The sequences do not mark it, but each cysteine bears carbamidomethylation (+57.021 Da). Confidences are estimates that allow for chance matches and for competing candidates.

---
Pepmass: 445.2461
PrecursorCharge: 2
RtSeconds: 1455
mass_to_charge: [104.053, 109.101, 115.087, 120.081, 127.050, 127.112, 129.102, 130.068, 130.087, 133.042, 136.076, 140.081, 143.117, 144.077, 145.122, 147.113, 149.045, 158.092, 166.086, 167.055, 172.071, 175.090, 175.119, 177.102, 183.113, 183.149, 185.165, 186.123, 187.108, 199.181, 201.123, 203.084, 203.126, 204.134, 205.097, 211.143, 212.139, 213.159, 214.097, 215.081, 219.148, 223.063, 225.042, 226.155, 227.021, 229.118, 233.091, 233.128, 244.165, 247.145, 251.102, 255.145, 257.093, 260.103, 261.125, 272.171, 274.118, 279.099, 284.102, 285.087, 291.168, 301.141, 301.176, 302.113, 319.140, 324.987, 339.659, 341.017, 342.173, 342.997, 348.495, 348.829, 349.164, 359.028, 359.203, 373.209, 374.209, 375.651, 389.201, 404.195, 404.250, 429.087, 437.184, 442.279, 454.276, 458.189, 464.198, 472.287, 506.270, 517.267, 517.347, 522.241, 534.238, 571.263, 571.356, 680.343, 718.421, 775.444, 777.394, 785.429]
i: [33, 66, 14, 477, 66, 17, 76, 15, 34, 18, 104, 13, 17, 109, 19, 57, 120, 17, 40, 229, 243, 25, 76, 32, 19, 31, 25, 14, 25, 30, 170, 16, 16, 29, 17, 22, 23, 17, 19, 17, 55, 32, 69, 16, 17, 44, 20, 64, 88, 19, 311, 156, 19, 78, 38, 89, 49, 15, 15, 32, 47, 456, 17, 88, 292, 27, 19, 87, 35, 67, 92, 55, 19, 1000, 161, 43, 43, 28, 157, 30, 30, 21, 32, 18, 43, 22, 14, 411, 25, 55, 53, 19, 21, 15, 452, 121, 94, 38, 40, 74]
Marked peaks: {"175.119": "y1", "272.171": "y2", "359.203": "y3", "472.287": "y4", "571.356": "y5", "718.421": "y6", "775.444": "y7", "172.071": "b2", "319.140": "b3", "158.092": "y1-17", "255.145": "y2-17", "342.173": "y3-17", "454.276": "y4-18", "302.113": "b3-17", "144.077": "a2", "120.081": "imm F"}
Best hit: NGFVLSPR
Posterior probability: 99%
Competing matches: n/a
Monoisotopic mass: 888.4818 Da
Mass error: -4.6 ppm
Bonds covered: 7 of 7
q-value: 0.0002
Source protein: Complement component C7 (c7b, A0A1S3LH18)
Position in protein: 568-575
Species: Salmo salar
Residues the ladder does not order: none
Likely interfering peptide: LPYLCPK, charge 2, m/z 445.74; its peaks: y1 147.113, b2 211.143, y2 244.165, b3 374.209, y3 404.195, y5 680.343, y6 777.394

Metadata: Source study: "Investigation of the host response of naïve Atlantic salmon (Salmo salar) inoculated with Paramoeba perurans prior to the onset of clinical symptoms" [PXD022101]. Species of origin: Salmo salar. Experimental condition: material: blood serum. Digestion was done with trypsin. Acquisition: HCD on Q Exactive.